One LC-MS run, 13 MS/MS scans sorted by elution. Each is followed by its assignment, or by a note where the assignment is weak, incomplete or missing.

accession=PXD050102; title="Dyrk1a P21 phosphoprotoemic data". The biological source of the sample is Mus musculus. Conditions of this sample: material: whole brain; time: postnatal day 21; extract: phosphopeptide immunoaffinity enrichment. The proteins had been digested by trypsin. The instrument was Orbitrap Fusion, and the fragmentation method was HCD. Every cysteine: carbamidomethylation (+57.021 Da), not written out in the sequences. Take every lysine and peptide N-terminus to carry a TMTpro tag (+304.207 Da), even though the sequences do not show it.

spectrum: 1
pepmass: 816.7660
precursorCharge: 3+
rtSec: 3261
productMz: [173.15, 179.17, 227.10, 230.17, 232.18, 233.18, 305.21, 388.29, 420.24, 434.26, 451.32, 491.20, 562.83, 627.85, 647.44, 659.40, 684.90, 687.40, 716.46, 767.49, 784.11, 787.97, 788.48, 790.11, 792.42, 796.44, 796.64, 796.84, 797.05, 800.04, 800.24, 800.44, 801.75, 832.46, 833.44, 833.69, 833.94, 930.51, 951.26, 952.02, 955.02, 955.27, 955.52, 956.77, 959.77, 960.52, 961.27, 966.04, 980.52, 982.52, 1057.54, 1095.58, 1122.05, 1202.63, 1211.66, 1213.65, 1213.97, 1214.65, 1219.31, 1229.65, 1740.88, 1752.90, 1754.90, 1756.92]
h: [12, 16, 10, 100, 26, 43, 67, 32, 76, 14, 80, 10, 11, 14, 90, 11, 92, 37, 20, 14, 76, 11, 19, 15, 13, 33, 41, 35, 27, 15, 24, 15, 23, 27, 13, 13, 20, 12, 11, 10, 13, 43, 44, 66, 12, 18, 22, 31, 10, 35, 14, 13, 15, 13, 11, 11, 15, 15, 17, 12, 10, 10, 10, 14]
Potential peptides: {"DPGLPES[+79.9663]PPPGQRPSTK": "90%"}
Explained peaks: y1 451.32; y10²⁺ 684.90; b1 420.24; b4 687.40; y9-NH3²⁺ 627.85; y13-H3PO4²⁺ 832.46; y16-H3PO4²⁺ 966.04; b7-H3PO4 982.52; a4 659.40; p-H3PO4³⁺ 784.11; cleaved tag 305.21

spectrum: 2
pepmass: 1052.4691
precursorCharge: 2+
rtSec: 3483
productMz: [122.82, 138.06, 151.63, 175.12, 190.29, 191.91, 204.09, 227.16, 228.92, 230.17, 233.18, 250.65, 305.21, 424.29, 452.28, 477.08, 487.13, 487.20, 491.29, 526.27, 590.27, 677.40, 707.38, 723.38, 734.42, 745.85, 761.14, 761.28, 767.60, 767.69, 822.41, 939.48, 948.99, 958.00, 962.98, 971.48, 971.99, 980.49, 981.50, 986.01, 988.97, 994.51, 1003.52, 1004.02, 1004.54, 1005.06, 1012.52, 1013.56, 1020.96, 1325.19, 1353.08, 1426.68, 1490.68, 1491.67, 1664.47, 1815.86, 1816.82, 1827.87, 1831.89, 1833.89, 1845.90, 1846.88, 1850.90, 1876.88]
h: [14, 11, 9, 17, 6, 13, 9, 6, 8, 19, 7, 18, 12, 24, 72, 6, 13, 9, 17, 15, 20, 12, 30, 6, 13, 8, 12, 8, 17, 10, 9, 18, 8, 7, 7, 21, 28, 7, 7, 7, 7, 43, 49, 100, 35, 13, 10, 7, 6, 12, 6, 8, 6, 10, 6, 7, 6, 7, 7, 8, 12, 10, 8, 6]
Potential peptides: {"FPQGPPSQM[+15.9949]GS[+79.9663]PM[+15.9949]GNR": "70%", "FPQGPPS[+79.9663]QM[+15.9949]GSPM[+15.9949]GNR": "20%"}
Explained peaks (best match): y1 175.12; y5 590.27; b1 452.28; b3 677.40; b4 734.42; y5-CH4SO 526.27; a1 424.29; cleaved tag 305.21

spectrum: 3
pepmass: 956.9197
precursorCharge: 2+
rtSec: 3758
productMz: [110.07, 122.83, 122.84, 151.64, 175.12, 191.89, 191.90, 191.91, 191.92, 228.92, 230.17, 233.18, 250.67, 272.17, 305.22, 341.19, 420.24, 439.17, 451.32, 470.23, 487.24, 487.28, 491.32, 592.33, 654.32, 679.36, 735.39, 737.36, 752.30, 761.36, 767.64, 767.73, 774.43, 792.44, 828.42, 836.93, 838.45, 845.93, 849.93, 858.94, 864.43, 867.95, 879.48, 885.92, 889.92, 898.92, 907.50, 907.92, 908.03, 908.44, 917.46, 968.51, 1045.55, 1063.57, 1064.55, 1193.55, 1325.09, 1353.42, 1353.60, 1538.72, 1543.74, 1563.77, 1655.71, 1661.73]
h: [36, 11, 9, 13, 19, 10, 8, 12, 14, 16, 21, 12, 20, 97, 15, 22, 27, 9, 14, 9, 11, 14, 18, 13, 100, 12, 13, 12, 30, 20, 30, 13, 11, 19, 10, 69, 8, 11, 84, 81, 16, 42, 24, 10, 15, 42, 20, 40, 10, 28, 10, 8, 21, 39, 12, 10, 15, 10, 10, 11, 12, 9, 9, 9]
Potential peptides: {"DTASLSTT[+79.9663]PSES[+79.9663]PR": "85%", "DTASLST[+79.9663]TPSES[+79.9663]PR": "10%"}
Explained peaks (best match): y1 175.12; y2 272.17; y3 439.17; y6 752.30; b1 420.24; b3 592.33; b4 679.36; b5 792.44; b6 879.48; y3-H3PO4 341.19; y4-H3PO4 470.23; y6-H3PO4 654.32; b5-H2O 774.43; b8-H3PO4 1063.57; cleaved tag 305.22

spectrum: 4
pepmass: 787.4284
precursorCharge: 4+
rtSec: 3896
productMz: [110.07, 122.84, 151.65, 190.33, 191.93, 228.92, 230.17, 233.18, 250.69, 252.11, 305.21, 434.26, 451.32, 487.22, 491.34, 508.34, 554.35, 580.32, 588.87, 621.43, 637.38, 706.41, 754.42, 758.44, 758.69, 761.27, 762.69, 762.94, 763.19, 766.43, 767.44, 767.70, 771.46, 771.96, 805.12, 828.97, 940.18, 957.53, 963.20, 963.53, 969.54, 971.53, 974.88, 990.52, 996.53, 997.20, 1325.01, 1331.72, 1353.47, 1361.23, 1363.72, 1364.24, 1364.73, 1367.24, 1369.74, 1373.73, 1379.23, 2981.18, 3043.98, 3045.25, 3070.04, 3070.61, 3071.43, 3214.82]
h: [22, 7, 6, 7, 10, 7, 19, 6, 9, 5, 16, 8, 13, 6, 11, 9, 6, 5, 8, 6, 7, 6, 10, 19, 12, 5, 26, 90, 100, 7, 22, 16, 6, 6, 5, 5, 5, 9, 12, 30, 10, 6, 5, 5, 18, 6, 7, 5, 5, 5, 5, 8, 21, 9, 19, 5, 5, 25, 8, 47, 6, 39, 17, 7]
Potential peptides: {"EQKLS[+79.9663]TDDLKTEEEGK": "95%"}
Explained peaks: y1 451.32; y2 508.34; y3 637.38; y4 766.43; y6 996.53; y8²⁺ 771.46; y9²⁺ 828.97; b1 434.26; b4²⁺ 554.35; y12-H3PO4²⁺ 971.53; b5-H3PO4²⁺ 588.87; b8-H3PO4²⁺ 754.42; p-H3PO4⁴⁺ 762.94; cleaved tag 305.21; p-H3PO4⁴⁺ iso1 763.19; y8²⁺ iso1 771.96

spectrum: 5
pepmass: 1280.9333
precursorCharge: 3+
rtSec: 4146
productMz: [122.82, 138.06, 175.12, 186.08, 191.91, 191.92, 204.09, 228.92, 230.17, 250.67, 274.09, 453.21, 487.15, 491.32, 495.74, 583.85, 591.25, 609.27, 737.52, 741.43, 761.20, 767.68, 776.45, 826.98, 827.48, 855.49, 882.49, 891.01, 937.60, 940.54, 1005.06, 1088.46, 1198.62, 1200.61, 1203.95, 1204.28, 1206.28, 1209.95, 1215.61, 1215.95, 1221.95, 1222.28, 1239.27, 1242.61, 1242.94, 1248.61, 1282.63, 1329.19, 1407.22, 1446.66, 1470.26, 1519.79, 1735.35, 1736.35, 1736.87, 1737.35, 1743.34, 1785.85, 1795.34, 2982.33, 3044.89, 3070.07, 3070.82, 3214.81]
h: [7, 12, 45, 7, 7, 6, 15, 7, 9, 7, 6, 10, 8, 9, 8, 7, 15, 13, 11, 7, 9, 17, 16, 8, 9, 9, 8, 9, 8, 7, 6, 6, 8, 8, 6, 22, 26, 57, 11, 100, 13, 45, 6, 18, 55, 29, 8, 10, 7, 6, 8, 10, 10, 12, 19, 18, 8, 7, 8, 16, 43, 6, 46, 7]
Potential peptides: {"KAEGATLSNATGAVESTSQAGDRGS[+79.9663]VSS[+79.9663]YDR": "45%", "KAEGATLSNATGAVESTSQAGDRGS[+79.9663]VS[+79.9663]SYDR": "15%", "KAEGATLSNATGAVESTS[+79.9663]QAGDRGSVSS[+79.9663]YDR": "10%", "KAEGATLSNATGAVES[+79.9663]TSQAGDRGSVSS[+79.9663]YDR": "5%"}
Explained peaks (best match): y1 175.12; y3 453.21; y7²⁺ 487.15; b1 737.52; b3 937.60; b6²⁺ 583.85; b10²⁺ 776.45; b11²⁺ 826.98; b12²⁺ 855.49; b13²⁺ 891.01; b14²⁺ 940.54; b15²⁺ 1005.06; y5-H3PO4 609.27; y9-H3PO4 1088.46; b13-NH3²⁺ 882.49; b11²⁺ iso1 827.48

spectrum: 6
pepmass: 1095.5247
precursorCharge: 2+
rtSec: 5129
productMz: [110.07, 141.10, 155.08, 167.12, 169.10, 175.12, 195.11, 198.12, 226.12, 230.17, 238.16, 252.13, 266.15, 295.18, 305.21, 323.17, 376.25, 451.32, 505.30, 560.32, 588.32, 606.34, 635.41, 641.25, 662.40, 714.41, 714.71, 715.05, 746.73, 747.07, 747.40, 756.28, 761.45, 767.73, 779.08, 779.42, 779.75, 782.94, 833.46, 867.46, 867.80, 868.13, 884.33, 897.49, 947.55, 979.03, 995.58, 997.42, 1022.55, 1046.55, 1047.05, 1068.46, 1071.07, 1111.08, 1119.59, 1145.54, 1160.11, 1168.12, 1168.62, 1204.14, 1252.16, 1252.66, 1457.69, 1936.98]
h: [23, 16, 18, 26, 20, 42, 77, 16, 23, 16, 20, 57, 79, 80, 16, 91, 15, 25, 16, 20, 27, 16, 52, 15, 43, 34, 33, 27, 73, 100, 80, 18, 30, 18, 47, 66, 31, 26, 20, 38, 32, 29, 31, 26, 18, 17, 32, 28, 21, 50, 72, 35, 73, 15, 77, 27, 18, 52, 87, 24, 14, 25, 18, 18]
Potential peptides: {"AETFGGYDSVGS[+79.9663]PSK": "85%"}
Explained peaks: y1 451.32; y3 635.41; b1 376.25; b2 505.30; b3 606.34; b6 867.46; b8 1145.54; y5-H3PO4 761.45; y7-H3PO4 947.55; b12-H3PO4 1457.69; p-H3PO4²⁺ 1046.55; cleaved tag 305.21; p-H3PO4²⁺ iso1 1047.05

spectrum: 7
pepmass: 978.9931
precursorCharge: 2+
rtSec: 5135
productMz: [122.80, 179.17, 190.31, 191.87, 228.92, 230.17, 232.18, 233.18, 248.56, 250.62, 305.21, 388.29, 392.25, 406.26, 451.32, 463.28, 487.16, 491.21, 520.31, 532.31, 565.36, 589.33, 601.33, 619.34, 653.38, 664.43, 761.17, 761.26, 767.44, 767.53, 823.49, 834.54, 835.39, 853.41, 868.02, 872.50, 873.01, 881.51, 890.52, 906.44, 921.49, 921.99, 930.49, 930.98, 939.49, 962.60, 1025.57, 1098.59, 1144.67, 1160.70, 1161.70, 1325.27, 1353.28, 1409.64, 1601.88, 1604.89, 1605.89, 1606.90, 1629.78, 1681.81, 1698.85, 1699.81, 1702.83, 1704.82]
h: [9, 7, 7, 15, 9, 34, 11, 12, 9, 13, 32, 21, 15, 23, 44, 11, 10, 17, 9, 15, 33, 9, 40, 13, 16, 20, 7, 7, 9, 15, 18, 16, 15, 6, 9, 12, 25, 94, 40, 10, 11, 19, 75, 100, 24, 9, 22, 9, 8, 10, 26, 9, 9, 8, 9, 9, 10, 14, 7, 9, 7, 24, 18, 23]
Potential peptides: {"TGS[+79.9663]S[+79.9663]PTQGIVNK": "65%", "TGS[+79.9663]SPT[+79.9663]QGIVNK": "20%", "TGSS[+79.9663]PT[+79.9663]QGIVNK": "10%"}
Explained peaks (best match): y1 451.32; y2 565.36; y3 664.43; y5 834.54; y6 962.60; y8 1160.70; b1 406.26; b2 463.28; b3-H3PO4 532.31; cleaved tag 305.21

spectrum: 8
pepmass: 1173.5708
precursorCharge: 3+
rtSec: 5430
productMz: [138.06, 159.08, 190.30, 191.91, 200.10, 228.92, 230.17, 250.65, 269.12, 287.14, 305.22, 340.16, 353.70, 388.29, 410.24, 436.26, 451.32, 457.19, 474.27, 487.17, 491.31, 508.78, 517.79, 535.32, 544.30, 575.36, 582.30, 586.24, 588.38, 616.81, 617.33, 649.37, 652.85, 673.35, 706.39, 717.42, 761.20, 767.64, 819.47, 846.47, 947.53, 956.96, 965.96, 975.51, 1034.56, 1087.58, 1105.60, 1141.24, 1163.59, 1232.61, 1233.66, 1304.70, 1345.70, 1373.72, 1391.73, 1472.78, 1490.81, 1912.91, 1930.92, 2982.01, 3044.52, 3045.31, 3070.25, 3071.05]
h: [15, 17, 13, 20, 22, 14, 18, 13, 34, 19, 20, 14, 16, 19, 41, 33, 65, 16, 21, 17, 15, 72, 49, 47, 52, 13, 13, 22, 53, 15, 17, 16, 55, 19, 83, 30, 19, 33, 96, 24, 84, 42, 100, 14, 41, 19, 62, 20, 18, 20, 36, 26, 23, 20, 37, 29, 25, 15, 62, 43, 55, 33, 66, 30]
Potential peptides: {"MVGGGLQSAQASVPTEEELS[+79.9663]STEEEHK": "95%"}
Explained peaks: y1 451.32; y2 588.38; y3 717.42; y4 846.47; y5 975.51; y7 1163.59; y7²⁺ 582.30; b1 436.26; b2 535.32; b4 649.37; b5 706.39; b6 819.47; b7 947.53; b8 1034.56; b9 1105.60; b10 1233.66; b11 1304.70; b12 1391.73; b13 1490.81; y8-H3PO4 1232.61; y8-H3PO4²⁺ 616.81; y9-H3PO4 1345.70; y9-H3PO4²⁺ 673.35; y14-H3PO4 1930.92; y14-H3PO4²⁺ 965.96; b12-H2O 1373.72; b13-H2O 1472.78; internal-SA 159.08; internal-AQ 200.10; internal-QSA-H2O 269.12; internal-QSA 287.14; internal-PTEE 457.19; internal-PTEEE 586.24; cleaved tag 305.22

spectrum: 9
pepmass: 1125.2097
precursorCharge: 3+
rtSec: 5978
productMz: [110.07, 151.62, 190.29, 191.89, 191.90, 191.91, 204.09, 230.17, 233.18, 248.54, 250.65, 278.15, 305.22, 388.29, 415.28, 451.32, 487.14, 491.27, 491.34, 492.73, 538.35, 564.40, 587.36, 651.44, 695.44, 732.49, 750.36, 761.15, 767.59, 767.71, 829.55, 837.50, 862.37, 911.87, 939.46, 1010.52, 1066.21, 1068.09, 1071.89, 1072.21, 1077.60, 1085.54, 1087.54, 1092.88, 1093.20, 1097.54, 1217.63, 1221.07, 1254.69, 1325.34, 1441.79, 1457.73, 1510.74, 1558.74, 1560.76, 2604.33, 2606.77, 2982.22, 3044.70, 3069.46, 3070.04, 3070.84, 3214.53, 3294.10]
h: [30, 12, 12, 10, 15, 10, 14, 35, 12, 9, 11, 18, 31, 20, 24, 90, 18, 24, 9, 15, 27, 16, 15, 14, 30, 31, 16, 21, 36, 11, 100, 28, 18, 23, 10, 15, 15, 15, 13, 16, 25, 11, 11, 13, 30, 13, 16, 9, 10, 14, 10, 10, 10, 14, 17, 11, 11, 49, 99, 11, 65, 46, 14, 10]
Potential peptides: {"SNEDLFSCHS[+79.9663]SGDISVSSGSVGELSK": "40%", "SNEDLFSCHSS[+79.9663]GDISVSSGSVGELSK": "25%", "SNEDLFSCHSSGDIS[+79.9663]VSSGSVGELSK": "20%"}
Explained peaks (best match): y1 451.32; y2 538.35; y3 651.44; y5 837.50; y10 1254.69; b4 750.36; b6 1010.52; b7 1097.54; imm. H 110.07; cleaved tag 305.22

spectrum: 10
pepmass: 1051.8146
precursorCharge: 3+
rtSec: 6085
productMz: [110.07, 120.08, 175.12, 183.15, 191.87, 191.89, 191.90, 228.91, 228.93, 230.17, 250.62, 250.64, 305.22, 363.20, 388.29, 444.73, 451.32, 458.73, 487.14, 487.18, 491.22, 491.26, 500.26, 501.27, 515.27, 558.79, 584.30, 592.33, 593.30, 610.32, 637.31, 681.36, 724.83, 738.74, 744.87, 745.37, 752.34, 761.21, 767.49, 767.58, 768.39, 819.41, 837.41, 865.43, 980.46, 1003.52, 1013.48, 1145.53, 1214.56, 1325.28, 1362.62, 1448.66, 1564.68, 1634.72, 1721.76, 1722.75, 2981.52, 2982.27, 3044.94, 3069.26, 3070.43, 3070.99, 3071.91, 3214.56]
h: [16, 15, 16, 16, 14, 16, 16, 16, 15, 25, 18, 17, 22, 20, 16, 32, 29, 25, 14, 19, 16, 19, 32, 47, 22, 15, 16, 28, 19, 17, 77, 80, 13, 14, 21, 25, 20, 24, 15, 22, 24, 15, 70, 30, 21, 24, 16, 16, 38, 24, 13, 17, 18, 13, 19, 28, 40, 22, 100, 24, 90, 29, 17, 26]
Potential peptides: {"SSMASS[+79.9663]PISSISADSFYADIDHHTSR": "95%"}
Explained peaks: y1 175.12; y3 363.20; y4 500.26; y5 637.31; y6 752.34; y7 865.43; y8 980.46; y10 1214.56; y12 1448.66; y12²⁺ 724.83; y14 1634.72; y15 1721.76; b3 610.32; b4 681.36; b5 768.39; b8 1145.53; b6-H3PO4 837.41; imm. H 110.07; imm. F 120.08; cleaved tag 305.22; y15 iso1 1722.75

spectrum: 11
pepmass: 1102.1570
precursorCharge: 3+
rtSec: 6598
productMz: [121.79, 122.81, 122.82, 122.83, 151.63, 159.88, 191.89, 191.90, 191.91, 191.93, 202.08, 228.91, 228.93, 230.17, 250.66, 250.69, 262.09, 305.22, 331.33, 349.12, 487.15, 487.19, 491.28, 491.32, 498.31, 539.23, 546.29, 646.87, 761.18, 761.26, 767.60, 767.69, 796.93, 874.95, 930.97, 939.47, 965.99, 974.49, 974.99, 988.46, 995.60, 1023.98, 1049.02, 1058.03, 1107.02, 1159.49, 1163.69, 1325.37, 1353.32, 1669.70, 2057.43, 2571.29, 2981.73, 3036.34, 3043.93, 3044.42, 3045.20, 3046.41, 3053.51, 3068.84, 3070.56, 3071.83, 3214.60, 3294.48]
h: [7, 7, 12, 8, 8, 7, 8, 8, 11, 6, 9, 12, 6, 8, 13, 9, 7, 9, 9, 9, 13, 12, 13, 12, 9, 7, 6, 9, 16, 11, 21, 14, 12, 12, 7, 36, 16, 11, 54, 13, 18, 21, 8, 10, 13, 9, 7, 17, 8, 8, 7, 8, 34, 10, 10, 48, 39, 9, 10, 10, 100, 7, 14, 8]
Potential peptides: {"EKEPAEGNES[+79.9663]SEAPS[+79.9663]PVNAM[+15.9949]NSFV": "45%", "EKEPAEGNESS[+79.9663]EAPS[+79.9663]PVNAM[+15.9949]NSFV": "30%", "EKEPAEGNES[+79.9663]SEAPSPVNAM[+15.9949]NS[+79.9663]FV": "10%", "EKEPAEGNESS[+79.9663]EAPSPVNAM[+15.9949]NS[+79.9663]FV": "5%"}
Explained peaks (best match): b3 995.60; b3²⁺ 498.31; b5 1163.69; b6²⁺ 646.87; b9²⁺ 796.93; b12²⁺ 988.46; b13²⁺ 1023.98; b11-H3PO4²⁺ 874.95; b12-H3PO4²⁺ 939.47; b13-H3PO4²⁺ 974.99; b15-H3PO4²⁺ 1107.02; internal-M[+15.9949]NS 349.12; cleaved tag 305.22

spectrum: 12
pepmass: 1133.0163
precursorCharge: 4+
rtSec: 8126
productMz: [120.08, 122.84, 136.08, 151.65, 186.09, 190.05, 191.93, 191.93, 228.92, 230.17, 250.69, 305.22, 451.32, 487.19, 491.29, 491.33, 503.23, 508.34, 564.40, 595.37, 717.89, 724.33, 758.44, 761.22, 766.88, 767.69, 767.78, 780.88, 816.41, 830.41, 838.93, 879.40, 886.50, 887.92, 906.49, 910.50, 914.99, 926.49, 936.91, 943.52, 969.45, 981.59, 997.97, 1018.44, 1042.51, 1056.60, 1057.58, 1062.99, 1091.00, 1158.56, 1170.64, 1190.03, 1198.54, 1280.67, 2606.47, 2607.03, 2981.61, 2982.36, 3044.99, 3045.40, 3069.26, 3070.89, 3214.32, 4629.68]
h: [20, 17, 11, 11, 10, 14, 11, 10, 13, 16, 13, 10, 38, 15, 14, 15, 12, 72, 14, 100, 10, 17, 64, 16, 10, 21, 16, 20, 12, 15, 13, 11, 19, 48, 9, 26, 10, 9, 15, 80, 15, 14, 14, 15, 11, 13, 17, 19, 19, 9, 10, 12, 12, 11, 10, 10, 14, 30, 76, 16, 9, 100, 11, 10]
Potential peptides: {"KEDS[+79.9663]DDS[+79.9663]LVDYGEGVNGQFNEDGSFIGQYSGK": "99%"}
Explained peaks: y1 451.32; y2 508.34; y3 595.37; y4 758.44; y5 886.50; y6 943.52; y7 1056.60; b3 981.59; b3²⁺ 491.29; b9²⁺ 879.40; b10²⁺ 936.91; b11²⁺ 1018.44; y6-NH3 926.49; b6-H3PO4 1280.67; b7-H3PO4²⁺ 724.33; b8-H3PO4²⁺ 780.88; b9-H3PO4²⁺ 830.41; b10-H3PO4²⁺ 887.92; b11-H3PO4²⁺ 969.45; b12-H3PO4²⁺ 997.97; b14-H3PO4²⁺ 1091.00; internal-GQ 186.09; imm. F 120.08; imm. Y 136.08; cleaved tag 305.22

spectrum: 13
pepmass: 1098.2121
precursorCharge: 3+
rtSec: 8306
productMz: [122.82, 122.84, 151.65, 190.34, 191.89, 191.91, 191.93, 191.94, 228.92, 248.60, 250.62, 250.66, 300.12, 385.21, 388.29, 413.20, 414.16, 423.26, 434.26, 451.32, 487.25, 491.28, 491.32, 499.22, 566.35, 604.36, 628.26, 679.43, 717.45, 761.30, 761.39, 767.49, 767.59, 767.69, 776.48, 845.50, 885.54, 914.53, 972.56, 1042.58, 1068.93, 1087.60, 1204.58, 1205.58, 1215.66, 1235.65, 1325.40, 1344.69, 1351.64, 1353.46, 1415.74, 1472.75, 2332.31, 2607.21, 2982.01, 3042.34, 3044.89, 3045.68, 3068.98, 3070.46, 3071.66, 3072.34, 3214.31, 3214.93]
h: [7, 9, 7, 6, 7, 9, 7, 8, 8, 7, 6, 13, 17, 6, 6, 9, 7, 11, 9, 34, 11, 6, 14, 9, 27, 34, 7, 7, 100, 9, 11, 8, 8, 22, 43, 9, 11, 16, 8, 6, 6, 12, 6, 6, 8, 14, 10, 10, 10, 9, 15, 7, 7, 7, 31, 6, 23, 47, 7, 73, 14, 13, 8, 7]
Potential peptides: {"EGLLPASDQEAGGPSDIFSSSS[+79.9663]PLDK": "95%"}
Explained peaks: y1 451.32; y2 566.35; y3 679.43; y4 776.48; y8 1204.58; y9 1351.64; b1 434.26; b2 491.28; b3 604.36; b4 717.45; b6 885.54; b7 972.56; b8 1087.60; b9 1215.66; b10 1344.69; b11 1415.74; b12 1472.75; y5-H3PO4 845.50; y5-H3PO4²⁺ 423.26; internal-PSD 300.12; internal-PSDI 413.20; internal-PASDQ 499.22; internal-PASDQE 628.26